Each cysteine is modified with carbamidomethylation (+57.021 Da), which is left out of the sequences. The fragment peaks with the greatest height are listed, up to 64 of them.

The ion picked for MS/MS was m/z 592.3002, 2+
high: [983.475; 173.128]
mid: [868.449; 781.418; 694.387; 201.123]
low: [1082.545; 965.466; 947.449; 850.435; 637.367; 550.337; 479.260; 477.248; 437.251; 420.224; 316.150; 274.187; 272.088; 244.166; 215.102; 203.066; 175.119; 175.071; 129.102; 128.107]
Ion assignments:
175.12,y1 +R
274.19,y2 +V
437.25,y3 +Y
550.34,y4 +L
637.37,y5 +S
694.39,y6 +G
781.42,y7 +S
868.45,y8 +S
983.48,y9 +D
1082.55,y10 +V
201.12,b2 +TV
316.15,b3 +D
420.22,y3-NH3
850.44,y8-H2O
965.47,y9-H2O
173.13,a2
175.07,internal SS
203.07,internal DS
215.10,internal VD
Putative IDs:
* TVDSSGSLYVR 99%
Mods: none | Molecular formula: C50H82N14O19 | Matched intensity: 96% | Bonds covered: 10 of 10 | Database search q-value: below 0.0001 | Protein's organism: Homo sapiens | Neutral mass: 1182.586 Da | Residues the ladder does not order: none

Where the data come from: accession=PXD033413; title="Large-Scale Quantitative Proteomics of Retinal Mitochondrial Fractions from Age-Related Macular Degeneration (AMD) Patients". The sample was prepared from Homo sapiens. Conditions of this sample: material: retinal pigment epithelium, organelle-enriched fraction; clinical group: early AMD (Minnesota Grading System stage 2). Cleavage enzyme: trypsin. Recorded on Orbitrap Fusion Lumos.